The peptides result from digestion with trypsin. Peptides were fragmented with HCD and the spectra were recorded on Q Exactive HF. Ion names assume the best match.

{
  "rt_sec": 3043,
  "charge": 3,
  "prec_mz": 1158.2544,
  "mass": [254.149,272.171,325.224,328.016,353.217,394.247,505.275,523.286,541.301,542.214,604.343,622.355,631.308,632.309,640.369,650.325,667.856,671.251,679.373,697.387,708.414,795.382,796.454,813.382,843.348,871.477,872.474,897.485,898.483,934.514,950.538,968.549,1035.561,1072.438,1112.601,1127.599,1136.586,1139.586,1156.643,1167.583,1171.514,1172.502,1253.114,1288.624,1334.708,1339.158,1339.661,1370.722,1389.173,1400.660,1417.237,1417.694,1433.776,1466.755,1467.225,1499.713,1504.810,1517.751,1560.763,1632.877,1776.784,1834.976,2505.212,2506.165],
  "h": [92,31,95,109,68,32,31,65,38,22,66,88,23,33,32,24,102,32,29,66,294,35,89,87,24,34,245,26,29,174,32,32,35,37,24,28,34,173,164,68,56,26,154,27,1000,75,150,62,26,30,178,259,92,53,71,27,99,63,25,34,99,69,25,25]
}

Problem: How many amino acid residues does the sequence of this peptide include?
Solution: 34 amino acid residues.

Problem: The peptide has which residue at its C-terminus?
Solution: Arginine, i.e. R.

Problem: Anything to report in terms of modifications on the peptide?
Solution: No, none.

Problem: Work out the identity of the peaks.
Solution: 272.171 is y2 +PR, 708.414 is y6, 934.514 is y8 +PE, 1035.561 is y9 +T, 1136.586 is y10 +T, 1334.708 is y12 +PT, 667.856 is y12++, 1433.776 is y13 +V, 1504.810 is y14 +A, 1632.877 is y15 +Q, 1834.976 is y17 +TT, 2505.212 is y23, 1253.114 is y23++, 1288.624 is y24++ +A, 1339.158 is y25++ +T, 1466.755 is y28++ +VGV, 1560.763 is y30++ +ST, 254.149 is b3 +VGP, 353.217 is b4 +V, 541.301 is b6 +ST, 640.369 is b7 +V, 697.387 is b8 +G, 796.454 is b9 +V, 968.549 is b11 +TA, 523.286 is b6-H2O, 622.355 is b7-H2O, 679.373 is b8-H2O, 950.538 is b11-H2O, 325.224 is a4, 542.214 is int PEDEA, 671.251 is int PEDEAE, 1339.661 is y25++ isotope

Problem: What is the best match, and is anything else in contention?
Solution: VGPVSTVGVTAPEDEAETTQAVPTTTPEPPNKPR
P(correct): 99%

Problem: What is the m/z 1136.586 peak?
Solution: For m/z 1136.586, the assignment is y10: the last 10 residues (TTPEPPNKPR), charge 1+.